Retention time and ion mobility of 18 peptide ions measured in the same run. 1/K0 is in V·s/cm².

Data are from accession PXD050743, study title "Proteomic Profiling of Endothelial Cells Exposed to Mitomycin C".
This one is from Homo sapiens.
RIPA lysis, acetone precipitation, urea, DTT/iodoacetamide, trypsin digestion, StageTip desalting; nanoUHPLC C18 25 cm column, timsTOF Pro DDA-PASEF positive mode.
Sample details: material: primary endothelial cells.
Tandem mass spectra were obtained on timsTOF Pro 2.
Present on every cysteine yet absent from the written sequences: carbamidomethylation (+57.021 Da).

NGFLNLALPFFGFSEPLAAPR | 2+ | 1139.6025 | 64.1 min | 1.242
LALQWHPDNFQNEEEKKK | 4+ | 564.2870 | 24.5 min | 0.849
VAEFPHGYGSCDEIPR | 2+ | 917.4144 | 23.8 min | 1.099
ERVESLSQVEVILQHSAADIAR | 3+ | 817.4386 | 52.8 min | 1.014
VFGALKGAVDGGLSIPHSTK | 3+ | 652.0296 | 34.2 min | 0.970
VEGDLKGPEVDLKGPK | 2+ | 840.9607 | 18.8 min | 1.090
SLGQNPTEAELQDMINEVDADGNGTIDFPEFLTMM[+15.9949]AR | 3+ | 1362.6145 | 63.4 min | 1.206
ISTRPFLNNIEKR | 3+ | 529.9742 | 21.2 min | 0.832
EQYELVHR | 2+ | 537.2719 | 11.6 min | 0.855
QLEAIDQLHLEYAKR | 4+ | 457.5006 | 31.4 min | 0.796
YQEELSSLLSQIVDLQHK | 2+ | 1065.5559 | 60.4 min | 1.329
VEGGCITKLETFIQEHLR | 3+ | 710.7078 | 54.8 min | 0.950
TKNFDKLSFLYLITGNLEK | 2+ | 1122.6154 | 58.9 min | 1.247
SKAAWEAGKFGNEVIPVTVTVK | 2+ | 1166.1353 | 39.8 min | 1.311
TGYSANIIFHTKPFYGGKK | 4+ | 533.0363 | 28.6 min | 0.783
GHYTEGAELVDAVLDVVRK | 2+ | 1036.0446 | 56.5 min | 1.270
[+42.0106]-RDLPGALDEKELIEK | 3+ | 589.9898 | 26.0 min | 0.866
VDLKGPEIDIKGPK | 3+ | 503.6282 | 25.0 min | 0.817